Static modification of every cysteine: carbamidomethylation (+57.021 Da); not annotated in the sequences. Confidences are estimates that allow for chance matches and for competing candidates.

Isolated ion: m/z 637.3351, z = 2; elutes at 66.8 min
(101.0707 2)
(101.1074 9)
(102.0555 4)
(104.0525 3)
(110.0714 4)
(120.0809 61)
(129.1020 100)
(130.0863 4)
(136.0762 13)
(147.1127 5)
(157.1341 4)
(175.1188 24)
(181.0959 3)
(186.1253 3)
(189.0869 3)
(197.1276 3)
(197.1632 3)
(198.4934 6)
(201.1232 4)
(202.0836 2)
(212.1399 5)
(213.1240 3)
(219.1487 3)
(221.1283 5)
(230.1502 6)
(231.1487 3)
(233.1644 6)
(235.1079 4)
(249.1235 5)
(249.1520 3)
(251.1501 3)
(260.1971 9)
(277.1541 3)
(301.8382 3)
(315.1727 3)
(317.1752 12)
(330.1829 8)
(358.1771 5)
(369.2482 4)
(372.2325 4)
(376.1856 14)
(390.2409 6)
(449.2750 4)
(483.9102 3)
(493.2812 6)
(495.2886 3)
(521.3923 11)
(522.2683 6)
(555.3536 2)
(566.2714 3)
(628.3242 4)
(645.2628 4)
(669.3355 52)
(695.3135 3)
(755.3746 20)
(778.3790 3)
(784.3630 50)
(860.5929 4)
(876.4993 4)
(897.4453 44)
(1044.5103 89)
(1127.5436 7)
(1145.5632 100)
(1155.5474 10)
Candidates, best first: {"KTFLDFFAER": 0.99}
Modifications: none
Molecular formula: C61H88N14O16
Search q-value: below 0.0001
From protein: Alanine--tRNA ligase (ALA1, A0A8S8ZG11)
Protein positions: 155-164
Residues whose order the peaks leave open: F7-E9
Peak identities: 175.1188 -> y1 +R, 522.2683 -> y4 +FAE, 669.3355 -> y5 +F, 784.3630 -> y6 +D, 897.4453 -> y7 +L, 1044.5103 -> y8 +F, 1145.5632 -> y9 +T, 230.1502 -> b2 +KT, 1127.5436 -> y9-18, 212.1399 -> b2-18, 213.1240 -> b2-17, 101.1074 -> a1, 628.3242 -> precursor-18^2, 221.1283 -> int. TF-28, 249.1235 -> int. TF, 376.1856 -> int. FLD, 102.0555 -> imm(E), 120.0809 -> imm(F)

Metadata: The sample material stems from Sordaria macrospora. The sample: strain: R19027 (wild type); genotype: wild type; genome: PRJNA391581; material: mycelium; time: 7 days; medium: BMM liquid medium; method: trypsin digestion, pH 8. The protein sample was treated with trypsin for digestion.